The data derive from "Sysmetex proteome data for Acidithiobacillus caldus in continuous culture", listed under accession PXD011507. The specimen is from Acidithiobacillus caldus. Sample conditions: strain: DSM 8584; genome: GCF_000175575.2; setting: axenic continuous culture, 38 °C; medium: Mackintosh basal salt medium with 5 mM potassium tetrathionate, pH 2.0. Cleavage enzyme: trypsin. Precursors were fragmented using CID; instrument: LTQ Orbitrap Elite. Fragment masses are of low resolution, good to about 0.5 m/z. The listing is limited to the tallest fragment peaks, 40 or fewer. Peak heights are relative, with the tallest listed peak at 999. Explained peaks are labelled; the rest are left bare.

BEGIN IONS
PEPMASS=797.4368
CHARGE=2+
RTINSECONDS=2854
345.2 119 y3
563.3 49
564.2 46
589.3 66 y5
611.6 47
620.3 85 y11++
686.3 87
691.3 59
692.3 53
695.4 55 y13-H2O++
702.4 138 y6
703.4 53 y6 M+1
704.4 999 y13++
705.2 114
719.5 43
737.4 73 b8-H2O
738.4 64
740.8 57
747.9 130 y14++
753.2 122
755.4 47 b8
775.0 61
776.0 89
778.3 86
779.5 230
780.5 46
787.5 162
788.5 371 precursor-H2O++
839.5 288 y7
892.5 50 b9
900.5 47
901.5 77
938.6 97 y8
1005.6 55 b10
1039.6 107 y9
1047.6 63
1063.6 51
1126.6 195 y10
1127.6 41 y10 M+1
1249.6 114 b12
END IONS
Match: VSPALSTVHIEDIGR [confident, 99%]
Calculated monoisotopic mass: 1592.8522 Da
Mass error: +4.3 ppm
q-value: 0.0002
Protein: Dihydroxy-acid dehydratase (ilvD, A0A1E7YJZ1)
Protein positions: 305-319
Species: Acidithiobacillus caldus
Order not fixed by the main ion series: P3-A4, E11-D12, I13-R15